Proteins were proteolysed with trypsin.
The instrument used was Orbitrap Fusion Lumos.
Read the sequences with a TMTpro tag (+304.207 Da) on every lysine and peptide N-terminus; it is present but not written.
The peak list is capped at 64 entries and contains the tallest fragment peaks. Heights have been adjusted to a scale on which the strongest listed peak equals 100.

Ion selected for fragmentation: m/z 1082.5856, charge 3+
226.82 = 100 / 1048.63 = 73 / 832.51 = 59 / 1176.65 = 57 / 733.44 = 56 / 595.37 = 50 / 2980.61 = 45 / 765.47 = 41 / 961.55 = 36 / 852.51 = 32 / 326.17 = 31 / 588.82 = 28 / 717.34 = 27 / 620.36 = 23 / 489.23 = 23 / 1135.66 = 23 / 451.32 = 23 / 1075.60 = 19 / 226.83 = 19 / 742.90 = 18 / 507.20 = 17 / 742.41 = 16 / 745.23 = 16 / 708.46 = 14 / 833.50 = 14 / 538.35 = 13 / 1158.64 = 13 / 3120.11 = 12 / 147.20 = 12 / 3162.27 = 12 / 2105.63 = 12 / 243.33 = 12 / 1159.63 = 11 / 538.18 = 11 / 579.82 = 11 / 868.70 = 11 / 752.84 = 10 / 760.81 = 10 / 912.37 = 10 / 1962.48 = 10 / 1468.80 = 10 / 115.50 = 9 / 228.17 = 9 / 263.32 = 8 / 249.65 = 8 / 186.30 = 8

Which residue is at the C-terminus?
Lysine, symbol K.

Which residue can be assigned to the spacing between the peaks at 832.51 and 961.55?
The observed gap, 129.04, agrees with the residue mass of glutamate (E), 129.04.

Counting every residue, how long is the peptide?
A total of 25 residues.

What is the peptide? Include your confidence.
DTVLVENTPIDYLDFASPVSGLGSK (confidence 99%)

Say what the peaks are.
y1 (451.32), y2 (538.35), y3 (595.37), y4 (708.46), y5 (765.47), y6 (852.51), y8 (1048.63), y9 (1135.66), y12 (1468.80), b3 (620.36), b4 (733.44), b5 (832.51), b6 (961.55), b7 (1075.60), b8 (1176.65), b8-H2O (1158.64), int. PID (326.17), int. PIDY (489.23), int. PIDYLD (717.34)